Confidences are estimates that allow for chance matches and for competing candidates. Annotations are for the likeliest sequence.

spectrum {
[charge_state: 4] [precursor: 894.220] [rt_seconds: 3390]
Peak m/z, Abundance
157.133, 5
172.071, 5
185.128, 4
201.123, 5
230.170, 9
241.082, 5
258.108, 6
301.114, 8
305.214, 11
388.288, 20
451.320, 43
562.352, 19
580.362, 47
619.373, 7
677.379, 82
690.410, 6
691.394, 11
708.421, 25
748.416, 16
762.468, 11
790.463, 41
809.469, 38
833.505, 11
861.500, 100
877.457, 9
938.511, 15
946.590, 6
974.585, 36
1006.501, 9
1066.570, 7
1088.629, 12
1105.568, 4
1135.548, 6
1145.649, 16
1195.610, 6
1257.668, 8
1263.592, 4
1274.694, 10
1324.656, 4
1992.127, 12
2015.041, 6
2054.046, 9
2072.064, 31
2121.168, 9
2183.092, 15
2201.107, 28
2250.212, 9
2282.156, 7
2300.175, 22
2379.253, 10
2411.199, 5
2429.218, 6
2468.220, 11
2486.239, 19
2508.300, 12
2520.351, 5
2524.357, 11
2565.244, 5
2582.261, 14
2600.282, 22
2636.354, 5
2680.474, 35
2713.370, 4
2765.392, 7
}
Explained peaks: 157.133 -> int. IA-CO | 172.071 -> int. NG | 185.128 -> int. IA | 258.108 -> int. EQ | 301.114 -> int. NGE | 305.214 -> intact tag | 451.320 -> y1 | 562.352 -> b2 | 580.362 -> y2 | 619.373 -> int. EGK(tmtpro) | 677.379 -> b3 | 690.410 -> y3-H2O | 691.394 -> y3-NH3 | 708.421 -> y3 | 748.416 -> int. EGK(tmtpro)E | 762.468 -> a4 | 790.463 -> b4 | 809.469 -> y4 | 833.505 -> a5 | 861.500 -> b5 | 938.511 -> y5 | 946.590 -> a6 | 974.585 -> b6 | 1066.570 -> y6 | 1088.629 -> b7 | 1145.649 -> b8 | 1195.610 -> y7 | 1257.668 -> b9-NH3 | 1274.694 -> b9 | 1324.656 -> y8 | 1992.127 -> b13 | 2015.041 -> y11 | 2054.046 -> y12-H2O | 2072.064 -> y12 | 2121.168 -> b14 | 2183.092 -> y13-H2O | 2201.107 -> y13 | 2250.212 -> b15 | 2282.156 -> y14-H2O | 2300.175 -> y14 | 2379.253 -> b16 | 2411.199 -> y15-H2O | 2429.218 -> y15 | 2468.220 -> y16-H2O | 2486.239 -> y16 | 2508.300 -> b17 | 2582.261 -> y17-H2O | 2600.282 -> y17 | 2636.354 -> b18 | 2713.370 -> y18 | 2765.392 -> b19
Likeliest peptide: K(tmtpro)EDIAINGEVEGK(tmtpro)EEEEQETQEK(tmtpro)
Confidence: 0.98
Lower-ranked matches: nothing close
Molecular formula: C133[13C]21H252N32[15N]6O57
Calculated mass: 3572.8515 Da
Cleavages seen: 21 of 22
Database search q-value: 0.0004
Organism: Rattus norvegicus
Residues the ladder does not order: K1-E2

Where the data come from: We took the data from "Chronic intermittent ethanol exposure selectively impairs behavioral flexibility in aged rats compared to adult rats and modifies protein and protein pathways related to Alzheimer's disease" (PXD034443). Species of origin: Rattus norvegicus. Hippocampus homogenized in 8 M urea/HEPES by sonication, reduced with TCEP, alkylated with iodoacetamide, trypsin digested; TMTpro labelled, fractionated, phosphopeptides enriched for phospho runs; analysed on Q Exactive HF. The sample: material: hippocampus; time: young adult (8 weeks old at start); tmt mix: ethanol gavage and water gavage rats; fraction: 7. The digest was prepared with trypsin. Spectrometer: Q Exactive HF.